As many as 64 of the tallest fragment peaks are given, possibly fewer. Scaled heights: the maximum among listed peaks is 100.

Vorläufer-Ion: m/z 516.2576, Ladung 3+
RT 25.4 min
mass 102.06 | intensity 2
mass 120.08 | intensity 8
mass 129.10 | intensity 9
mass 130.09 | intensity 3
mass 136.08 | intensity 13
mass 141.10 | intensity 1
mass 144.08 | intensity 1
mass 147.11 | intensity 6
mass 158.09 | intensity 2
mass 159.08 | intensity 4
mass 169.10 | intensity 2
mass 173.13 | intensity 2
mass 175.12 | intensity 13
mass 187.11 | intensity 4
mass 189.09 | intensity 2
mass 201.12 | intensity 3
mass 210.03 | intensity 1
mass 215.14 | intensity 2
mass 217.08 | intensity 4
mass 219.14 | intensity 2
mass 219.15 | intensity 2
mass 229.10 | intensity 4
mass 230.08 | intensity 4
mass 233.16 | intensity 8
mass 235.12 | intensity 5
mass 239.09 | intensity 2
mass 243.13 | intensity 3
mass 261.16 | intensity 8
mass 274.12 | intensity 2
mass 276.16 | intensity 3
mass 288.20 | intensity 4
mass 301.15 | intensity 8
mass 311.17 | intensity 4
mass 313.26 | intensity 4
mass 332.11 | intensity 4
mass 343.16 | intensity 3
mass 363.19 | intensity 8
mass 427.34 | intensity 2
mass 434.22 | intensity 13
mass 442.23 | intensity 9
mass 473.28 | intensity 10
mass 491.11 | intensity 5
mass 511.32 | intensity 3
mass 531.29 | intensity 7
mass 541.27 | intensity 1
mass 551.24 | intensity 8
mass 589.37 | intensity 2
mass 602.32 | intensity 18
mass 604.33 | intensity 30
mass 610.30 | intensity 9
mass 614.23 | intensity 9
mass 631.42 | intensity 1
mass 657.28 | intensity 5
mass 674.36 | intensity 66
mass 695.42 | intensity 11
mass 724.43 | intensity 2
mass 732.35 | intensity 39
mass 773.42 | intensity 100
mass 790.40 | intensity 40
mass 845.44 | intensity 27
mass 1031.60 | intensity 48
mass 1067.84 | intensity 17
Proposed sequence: GGDVLVSEDAGLASEK, probability 99%
Modified residues: none
Formula: C64H107N17O27
Precursor error: -0.8 ppm
Explained intensity: 20%
Bond coverage: 8 of 15
Source protein: Photosystem II stability/assembly factor (CHLRE_06g273700v5, A0A2K3DNI1)
Stretches of unproven order: G1-D3, V4-L5, V6-E8, D9-A10, G11-L12
What each peak is:
mz,ion
102.06,imm. E
129.10,y1-H2O
130.09,y1-NH3
147.11,y1
230.08,b3
276.16,y2
363.19,y3
434.22,y4
442.23,b5
604.33,y6
790.40,y8

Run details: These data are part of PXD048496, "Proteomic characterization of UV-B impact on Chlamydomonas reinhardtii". The sample is from Chlamydomonas reinhardtii. Conditions of this sample: material: cells, membrane-enriched pellet; treatment: UV-B; time: 16 h; medium: High Salt Medium. Proteolysis was carried out with trypsin. The mass spectrometer used for acquisition was Q Exactive HF.